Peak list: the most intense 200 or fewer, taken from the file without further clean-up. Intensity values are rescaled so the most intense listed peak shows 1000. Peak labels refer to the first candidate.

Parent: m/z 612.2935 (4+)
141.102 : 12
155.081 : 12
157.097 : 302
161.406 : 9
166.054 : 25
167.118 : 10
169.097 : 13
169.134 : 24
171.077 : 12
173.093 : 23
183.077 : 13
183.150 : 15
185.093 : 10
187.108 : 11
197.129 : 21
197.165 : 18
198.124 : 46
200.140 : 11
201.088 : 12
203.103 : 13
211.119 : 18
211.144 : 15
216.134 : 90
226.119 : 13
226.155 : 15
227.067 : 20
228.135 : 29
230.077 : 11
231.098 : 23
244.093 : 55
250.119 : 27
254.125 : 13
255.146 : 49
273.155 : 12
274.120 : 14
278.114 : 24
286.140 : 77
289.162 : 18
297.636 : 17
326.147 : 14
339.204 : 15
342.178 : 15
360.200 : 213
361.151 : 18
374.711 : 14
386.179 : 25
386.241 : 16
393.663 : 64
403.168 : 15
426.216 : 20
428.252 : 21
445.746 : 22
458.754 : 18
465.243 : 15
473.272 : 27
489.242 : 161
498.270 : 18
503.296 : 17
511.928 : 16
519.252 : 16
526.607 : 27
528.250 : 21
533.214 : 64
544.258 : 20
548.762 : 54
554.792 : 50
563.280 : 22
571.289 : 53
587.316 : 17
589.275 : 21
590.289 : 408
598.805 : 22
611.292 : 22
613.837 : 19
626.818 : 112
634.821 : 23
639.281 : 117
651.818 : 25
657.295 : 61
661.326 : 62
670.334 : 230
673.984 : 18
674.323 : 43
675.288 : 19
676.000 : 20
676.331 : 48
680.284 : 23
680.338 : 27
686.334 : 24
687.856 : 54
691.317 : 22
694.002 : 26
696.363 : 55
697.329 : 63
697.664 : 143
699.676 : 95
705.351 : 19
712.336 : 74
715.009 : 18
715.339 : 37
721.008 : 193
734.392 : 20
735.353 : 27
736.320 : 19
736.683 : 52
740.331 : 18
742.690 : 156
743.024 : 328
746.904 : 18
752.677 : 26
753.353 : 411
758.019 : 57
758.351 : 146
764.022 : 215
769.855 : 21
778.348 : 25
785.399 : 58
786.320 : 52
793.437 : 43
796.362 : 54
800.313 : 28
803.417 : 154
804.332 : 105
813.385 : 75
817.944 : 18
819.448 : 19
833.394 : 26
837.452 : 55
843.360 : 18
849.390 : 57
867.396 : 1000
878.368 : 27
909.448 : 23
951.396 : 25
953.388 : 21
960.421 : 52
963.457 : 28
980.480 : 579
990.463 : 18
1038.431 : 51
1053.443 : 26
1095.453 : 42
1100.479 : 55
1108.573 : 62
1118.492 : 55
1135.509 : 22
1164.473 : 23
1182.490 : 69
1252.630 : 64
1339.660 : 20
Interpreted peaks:
y3 360.200
y4 489.242
y5 590.289
y6 753.353
y7 867.396
y8 980.480
y9 1108.573
y9^2 554.792
y11 1252.630
y11^2 626.818
y12 1339.660
y12^2 670.334
y18^3 697.329
y19^3 721.008
y20^3 764.022
b2 157.097
b3 286.140
b8 813.385
b9 960.421
y6-NH3 736.320
y7-H2O 849.390
y8-NH3 963.457
y12-H2O^2 661.326
b8-NH3 796.362
internal EA-CO 173.093
internal EA-H2O 183.077
internal SK-H2O 198.124
internal IN-CO 200.140
internal EA 201.088
internal TE-CO 203.103
internal SK 216.134
internal IN 228.135
internal DN 230.077
internal TE 231.098
internal EN 244.093
internal NY-CO 250.119
internal GSK-H2O 255.146
internal GSK 273.155
internal NY 278.114
internal RDN 386.179
internal GSKI 386.241
internal RDNM(ox) 533.214
y18^3 isotope 697.664
Ranked matches:
1. GVEAARDNM(ox)FSGSKINYTENRA - almost certain
Molecular formula: C101H160N32O37S | Mass error: +4.3 ppm | Matched intensity: 58% | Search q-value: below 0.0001 | Protein's organism: Mus musculus | Precursor neutral mass: 2445.145 Da | Residues whose order the peaks leave open: G1-V2, A5-N8, G12-S13, N20-A22

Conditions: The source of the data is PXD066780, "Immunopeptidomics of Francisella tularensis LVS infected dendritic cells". Was there a digestion step? No, the peptides were measured without protease treatment. Analysis was carried out on Q Exactive.